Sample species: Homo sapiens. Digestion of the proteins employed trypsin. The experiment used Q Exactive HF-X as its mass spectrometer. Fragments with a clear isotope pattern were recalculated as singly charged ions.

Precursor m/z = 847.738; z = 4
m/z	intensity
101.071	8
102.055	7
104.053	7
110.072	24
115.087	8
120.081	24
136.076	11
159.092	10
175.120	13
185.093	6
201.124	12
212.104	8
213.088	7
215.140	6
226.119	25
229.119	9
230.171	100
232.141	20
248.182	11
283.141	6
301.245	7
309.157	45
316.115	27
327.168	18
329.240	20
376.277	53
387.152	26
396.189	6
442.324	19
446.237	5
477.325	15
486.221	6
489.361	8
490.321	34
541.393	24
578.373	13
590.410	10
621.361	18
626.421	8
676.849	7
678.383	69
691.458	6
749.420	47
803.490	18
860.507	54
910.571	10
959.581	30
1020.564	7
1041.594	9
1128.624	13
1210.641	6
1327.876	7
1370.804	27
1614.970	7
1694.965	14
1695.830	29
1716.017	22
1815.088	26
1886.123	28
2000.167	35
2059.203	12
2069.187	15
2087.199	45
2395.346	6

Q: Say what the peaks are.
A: 376.277: y1 | 490.321: y2 | 621.361: y3 | 678.383: y4 | 749.420: y5 | 329.240: b1 | 442.324: b2 | 541.393: b3 | 803.490: b5 | 860.507: b6 | 959.581: b7 | 1614.970: b11 | 1716.017: b12 | 1815.088: b13 | 1886.123: b14 | 2000.167: b15 | 2087.199: b16 | 2069.187: b16-18 | 2395.346: b19-18 | 301.245: a1 | 2059.203: a16 | 185.093: int(PS) | 201.124: int(TV) | 215.140: int(TL) | 226.119: int(PQ) | 309.157: int(PQT-18) | 327.168: int(PQT) | 101.071: Imm-Q | 104.053: Imm-M | 120.081: Imm-F | 230.171: whole tag

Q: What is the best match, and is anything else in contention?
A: [TMT6plex]-VIVFDGVPSK[TMT6plex]NTVANSPQTLLAGMNK[TMT6plex], 99%